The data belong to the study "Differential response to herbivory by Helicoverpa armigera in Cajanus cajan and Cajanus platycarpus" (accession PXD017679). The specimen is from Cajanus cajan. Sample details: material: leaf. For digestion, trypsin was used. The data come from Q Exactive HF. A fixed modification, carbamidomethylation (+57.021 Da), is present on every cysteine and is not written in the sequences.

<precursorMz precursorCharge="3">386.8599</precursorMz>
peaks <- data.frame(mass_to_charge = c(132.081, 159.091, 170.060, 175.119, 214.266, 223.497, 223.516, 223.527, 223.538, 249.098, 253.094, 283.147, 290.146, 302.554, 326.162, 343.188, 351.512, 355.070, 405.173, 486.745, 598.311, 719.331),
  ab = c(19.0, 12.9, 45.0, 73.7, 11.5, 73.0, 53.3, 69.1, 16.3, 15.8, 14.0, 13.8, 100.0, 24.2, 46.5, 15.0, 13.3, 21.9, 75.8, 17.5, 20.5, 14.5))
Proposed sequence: WRPGEKDDR
Certainty: 0.99
Also possible: -
Mods: none
Calculated mass: 1157.5578 Da
Precursor mass error: +0.1 ppm
Matched intensity: 46%
Backbone bonds with an ion: 6 of 8
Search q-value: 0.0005
From protein: Ubiquitin carboxyl-terminal hydrolase (KK1_007234, A0A151U5F8)
Taxon: Cajanus cajan
Order not shown by the fragments: G4-K6
Interpreted peaks: 159.091 is W immonium; 175.119 is y1; 290.146 is y2; 326.162 is b2-NH3; 343.188 is b2; 405.173 is y3; 486.745 is y8++; 719.331 is y6